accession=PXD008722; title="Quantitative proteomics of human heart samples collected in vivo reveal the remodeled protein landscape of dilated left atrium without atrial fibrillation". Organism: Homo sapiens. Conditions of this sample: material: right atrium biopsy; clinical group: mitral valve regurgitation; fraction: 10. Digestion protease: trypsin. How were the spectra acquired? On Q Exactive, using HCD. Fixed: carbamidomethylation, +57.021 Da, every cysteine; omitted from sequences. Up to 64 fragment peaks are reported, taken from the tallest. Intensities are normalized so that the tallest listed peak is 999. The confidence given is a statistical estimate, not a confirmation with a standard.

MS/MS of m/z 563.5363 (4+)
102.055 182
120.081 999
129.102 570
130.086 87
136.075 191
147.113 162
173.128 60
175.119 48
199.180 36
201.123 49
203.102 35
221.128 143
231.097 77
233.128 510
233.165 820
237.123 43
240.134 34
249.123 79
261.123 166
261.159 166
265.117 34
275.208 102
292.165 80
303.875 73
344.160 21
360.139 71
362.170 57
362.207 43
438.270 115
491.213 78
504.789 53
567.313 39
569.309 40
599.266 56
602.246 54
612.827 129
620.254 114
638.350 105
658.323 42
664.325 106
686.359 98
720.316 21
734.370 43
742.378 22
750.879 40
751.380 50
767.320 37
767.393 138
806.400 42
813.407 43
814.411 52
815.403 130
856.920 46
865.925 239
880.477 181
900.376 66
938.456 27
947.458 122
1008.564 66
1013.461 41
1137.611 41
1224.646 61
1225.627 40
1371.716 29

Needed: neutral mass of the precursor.
Take the m/z, subtract 1.00728, multiply what remains by 4, and you get 2250.116 Da.

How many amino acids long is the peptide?
The peptide is 18 residues long.

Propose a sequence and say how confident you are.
{"FIPYTEEFSEKLEAEYKK": 0.99}

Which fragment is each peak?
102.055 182 E immonium
120.081 999 F immonium
129.102 570 y1-H2O+
130.086 87 y1-NH3+
136.075 191 Y immonium
147.113 162 y1+
173.128 60 unknown
175.119 48 unknown
199.180 36 unknown
201.123 49 unknown
203.102 35 internal-TE-CO
221.128 143 unknown
231.097 77 internal-TE
233.128 510 internal-PY-CO
233.165 820 a2+
237.123 43 internal-YT-CO
240.134 34 unknown
249.123 79 unknown
261.123 166 internal-PY
261.159 166 b2+
265.117 34 internal-YT
275.208 102 y2+
292.165 80 internal-YK
303.875 73 unknown
344.160 21 internal-PYT-H2O
360.139 71 internal-TEE
362.170 57 internal-PYT
362.207 43 unknown
438.270 115 y3+
491.213 78 internal-PYTE
504.789 53 y8++
567.313 39 y4+
569.309 40 y9++
599.266 56 unknown
602.246 54 unknown
612.827 129 y10++
620.254 114 internal-PYTEE
638.350 105 y5+
658.323 42 unknown
664.325 106 y16+++
686.359 98 y11++
720.316 21 unknown
734.370 43 unknown
742.378 22 unknown
750.879 40 y12++
751.380 50 y12++ iso1
767.320 37 internal-PYTEEF
767.393 138 y6+
806.400 42 y13-H2O++
813.407 43 unknown
814.411 52 unknown
815.403 130 y13++
856.920 46 y14-H2O++
865.925 239 y14++
880.477 181 y7+
900.376 66 unknown
938.456 27 y15-H2O++
947.458 122 y15++
1008.564 66 y8+
1013.461 41 unknown
1137.611 41 y9+
1224.646 61 y10+
1225.627 40 unknown
1371.716 29 y11+

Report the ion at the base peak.
m/z 120.081 is F immonium: the immonium ion of phenylalanine.

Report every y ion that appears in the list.
y1, y2, y3, y4, y5, y6, y7, y8, y9, y10, y11, y12, y13, y14, y15 and y16.

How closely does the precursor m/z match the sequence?
Theoretical m/z 563.5347; mass error +2.9 ppm.

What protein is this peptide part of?
SEC23-interacting protein (SEC23IP, Q9Y6Y8), residues 355 to 372.